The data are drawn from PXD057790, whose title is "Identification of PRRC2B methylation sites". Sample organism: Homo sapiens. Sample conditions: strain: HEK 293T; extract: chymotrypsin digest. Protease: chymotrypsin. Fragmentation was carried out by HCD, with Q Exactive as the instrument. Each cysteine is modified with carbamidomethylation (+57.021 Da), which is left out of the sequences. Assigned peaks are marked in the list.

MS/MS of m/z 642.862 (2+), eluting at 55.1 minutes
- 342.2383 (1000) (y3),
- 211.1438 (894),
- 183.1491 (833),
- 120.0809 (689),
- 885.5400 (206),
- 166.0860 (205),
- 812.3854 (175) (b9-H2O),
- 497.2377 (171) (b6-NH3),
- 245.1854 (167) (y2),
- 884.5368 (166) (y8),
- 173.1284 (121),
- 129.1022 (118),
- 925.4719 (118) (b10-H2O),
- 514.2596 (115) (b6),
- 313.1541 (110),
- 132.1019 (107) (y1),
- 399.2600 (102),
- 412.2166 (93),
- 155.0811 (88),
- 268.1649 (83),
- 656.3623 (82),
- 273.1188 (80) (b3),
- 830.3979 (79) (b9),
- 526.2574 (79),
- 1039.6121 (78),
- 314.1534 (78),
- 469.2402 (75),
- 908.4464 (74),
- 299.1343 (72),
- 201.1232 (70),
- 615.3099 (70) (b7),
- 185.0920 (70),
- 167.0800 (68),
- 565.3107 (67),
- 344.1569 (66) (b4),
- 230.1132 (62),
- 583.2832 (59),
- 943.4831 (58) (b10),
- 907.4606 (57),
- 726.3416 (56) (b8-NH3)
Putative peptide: ASNAGLTQSIPIL
Estimated confidence: secure
Close rivals: nothing close
Mods: none
Chemical formula: C56H97N15O19
Calculated monoisotopic mass: 1283.7085 Da
Explained intensity: 35%
Backbone bonds with an ion: 9 of 12
Organism: Homo sapiens